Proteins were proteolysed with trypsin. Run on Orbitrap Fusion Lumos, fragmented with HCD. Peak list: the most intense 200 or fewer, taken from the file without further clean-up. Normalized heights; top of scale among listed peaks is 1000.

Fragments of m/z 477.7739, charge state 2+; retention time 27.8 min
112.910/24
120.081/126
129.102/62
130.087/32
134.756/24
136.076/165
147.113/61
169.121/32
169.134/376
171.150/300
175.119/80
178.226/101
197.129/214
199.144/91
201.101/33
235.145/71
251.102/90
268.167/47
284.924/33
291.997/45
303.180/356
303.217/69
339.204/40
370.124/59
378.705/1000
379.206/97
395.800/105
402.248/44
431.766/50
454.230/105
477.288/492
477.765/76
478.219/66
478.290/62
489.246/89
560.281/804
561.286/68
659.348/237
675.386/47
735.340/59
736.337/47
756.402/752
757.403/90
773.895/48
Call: VVPVAADQR
ID confidence: near certain
Chemical formula: C41H71N13O13
Calculated mass: 953.5294 Da
Precursor mass error: +4.0 ppm
Explained intensity: 69%
Bonds covered: 6 of 8
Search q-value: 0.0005
Order taken from the database: A6-D7
Labelled peaks:
* 175.12 = y1
* 303.18 = y2
* 489.25 = y4
* 560.28 = y5
* 659.35 = y6
* 756.40 = y7
* 378.71 = y7++
* 199.14 = b2
* 171.15 = a2
* 169.13 = VP-CO internal
* 197.13 = VP internal
* 268.17 = PVA internal
* 339.20 = PVAA internal
* 454.23 = PVAAD internal
* 379.21 = y7++ isotope
* 561.29 = y5 isotope
* 757.40 = y7 isotope